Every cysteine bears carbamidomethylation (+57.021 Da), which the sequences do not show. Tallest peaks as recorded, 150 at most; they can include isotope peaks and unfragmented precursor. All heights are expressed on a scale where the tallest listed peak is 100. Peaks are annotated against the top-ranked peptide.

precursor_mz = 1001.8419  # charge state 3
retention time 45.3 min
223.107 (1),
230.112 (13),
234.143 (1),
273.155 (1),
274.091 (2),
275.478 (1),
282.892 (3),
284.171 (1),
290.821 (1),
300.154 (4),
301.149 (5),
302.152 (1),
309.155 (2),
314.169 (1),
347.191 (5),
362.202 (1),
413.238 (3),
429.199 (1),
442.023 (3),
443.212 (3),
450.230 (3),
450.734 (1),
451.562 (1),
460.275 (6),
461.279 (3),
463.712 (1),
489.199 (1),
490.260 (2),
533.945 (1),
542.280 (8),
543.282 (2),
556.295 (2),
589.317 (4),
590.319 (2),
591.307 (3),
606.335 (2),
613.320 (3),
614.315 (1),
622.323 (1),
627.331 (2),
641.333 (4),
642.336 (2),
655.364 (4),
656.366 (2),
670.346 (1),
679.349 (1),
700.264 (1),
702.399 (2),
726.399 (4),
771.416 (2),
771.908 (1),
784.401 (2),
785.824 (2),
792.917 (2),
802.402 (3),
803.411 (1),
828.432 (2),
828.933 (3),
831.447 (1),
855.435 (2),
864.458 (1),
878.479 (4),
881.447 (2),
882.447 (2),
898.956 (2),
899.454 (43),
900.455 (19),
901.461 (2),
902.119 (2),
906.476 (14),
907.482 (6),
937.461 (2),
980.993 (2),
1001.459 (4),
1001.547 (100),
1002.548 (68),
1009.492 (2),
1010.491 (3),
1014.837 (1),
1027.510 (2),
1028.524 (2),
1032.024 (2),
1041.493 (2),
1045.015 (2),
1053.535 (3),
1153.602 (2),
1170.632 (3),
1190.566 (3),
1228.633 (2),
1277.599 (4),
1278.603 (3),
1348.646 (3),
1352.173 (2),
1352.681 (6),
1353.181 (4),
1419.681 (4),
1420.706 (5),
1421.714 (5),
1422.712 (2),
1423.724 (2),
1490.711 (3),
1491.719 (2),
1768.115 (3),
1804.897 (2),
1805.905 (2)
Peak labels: 234.143: y2 +SK | 362.202: y4 +GA | 490.260: y6 +GA | 591.307: y7 +T | 802.402: y9 +PN | 899.454: y10 +P | 450.230: y10++ | 1027.510: y11 +Q | 1190.566: y12 +Y | 1277.599: y13 +S | 1348.646: y14 +A | 1419.681: y15 +A | 1490.711: y16 +A | 1352.173: y27++ | 230.112: b3 +SAA | 301.149: b4 +A | 641.333: b7 +PSR | 906.476: b10 +PPA | 1228.633: b13 +PPQ | 792.917: b16++ +QR[+0.9840]A | 828.432: b17++ +A | 881.447: y10-H2O | 1009.492: y11-H2O | 1010.491: y11-NH3 | 542.280: b12-NH3++ | 855.435: b18-NH3++ | 898.956: b19-NH3++ | 273.155: a4 | 878.479: a10 | 309.155: internal PPN | 606.335: internal PSRPPA | 679.349: internal PPQQR[+0.9840]A | 302.152: b4 13C | 450.734: y10++ 13C | 642.336: b7 13C | 803.411: y9 13C | 828.933: b17++ 13C | 882.447: y10-H2O 13C | 900.455: y10 13C | 901.461: y10 13C2 | 907.482: b10 13C | 1278.603: y13 13C | 1352.681: y27++ 13C | 1353.181: y27++ 13C2 | 1491.719: y16 13C
Suggested sequence: SAAAPSRPPAPPQQR[+0.9840]AAASYQPPNTGAGASK
Conf.: confident
Also possible: none found
Elemental formula: C128H203N41O43; Intensity explained: 40%; Bonds covered: 17 of 30; Protein: SH3 domain-containing YSC84-like protein 1 (sh3yl1, A0A671UBM9); Location: 237-267; Protein's organism: Sparus aurata; Residues whose order the peaks leave open: S1-A3, P5-R7, P8-A10, P11-Q13, Q14-R15, P23-N24, G26-A27, G28-A29, S30-K31

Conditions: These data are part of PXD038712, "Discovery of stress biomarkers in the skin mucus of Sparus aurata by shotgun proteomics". Sampled organism(s): Sparus aurata. Sample details: material: skin mucus; treatment: hypoxia. For digestion, trypsin was used. Spectra were acquired on Q Exactive.